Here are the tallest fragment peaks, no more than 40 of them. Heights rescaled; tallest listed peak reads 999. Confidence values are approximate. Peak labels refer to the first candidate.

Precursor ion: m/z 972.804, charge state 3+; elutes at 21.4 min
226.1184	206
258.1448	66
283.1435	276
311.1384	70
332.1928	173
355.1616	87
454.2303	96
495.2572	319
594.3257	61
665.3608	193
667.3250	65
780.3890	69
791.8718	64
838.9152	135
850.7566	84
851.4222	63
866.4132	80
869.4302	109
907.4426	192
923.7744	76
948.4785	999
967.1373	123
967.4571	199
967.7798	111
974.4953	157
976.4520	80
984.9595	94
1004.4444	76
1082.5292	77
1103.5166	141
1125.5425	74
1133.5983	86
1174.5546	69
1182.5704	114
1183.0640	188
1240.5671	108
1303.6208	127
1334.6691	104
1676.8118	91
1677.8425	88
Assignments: 332.1928 y3; 495.2572 y4; 594.3257 y5; 665.3608 y6; 780.3890 y7; 851.4222 y8; 948.4785 y9; 1133.5983 y11; 1334.6691 y13; 1676.8118 y17; 838.9152 y17^2; 907.4426 y18^2; 1125.5425 y22^2; 1182.5704 y23^2; 1303.6208 y25^2; 869.4302 y25^3; 923.7744 y26^3; 311.1384 b2; 667.3250 b5; 1004.4444 b8; 1103.5166 b9; 1240.5671 b10; 791.8718 b14^2; 984.9595 b18^2; 258.1448 y2-NH3; 976.4520 b18-NH3^2; 283.1435 a2; 967.1373 p-NH3^3; 355.1616 internal-PADA; 454.2303 internal-PADAV; 1183.0640 y23^2 M+1
Assignment: FYGK[+57.0215]NSSYVHGGLDSNGKPADAVYGQK
Probability correct: 0.65
Next best: [+57.0215]-FYGKNSSYVHGGLDSNGKPADAVYGQK (confidence 0.05)
The site of the modification is ambiguous.
Observed mass: 2915.390 Da

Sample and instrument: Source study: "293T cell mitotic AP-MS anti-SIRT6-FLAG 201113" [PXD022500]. The sample originates from Homo sapiens. Recorded for this sample: strain: HEK293T; material: cells; treatment: paclitaxel (mitotic arrest); time: mitosis; medium: DMEM with 10% fetal bovine serum; extract: anti-FLAG immunoprecipitation, in-gel digest. The digesting enzyme was trypsin. Instrument used: Q Exactive HF. Fragmentation used: HCD.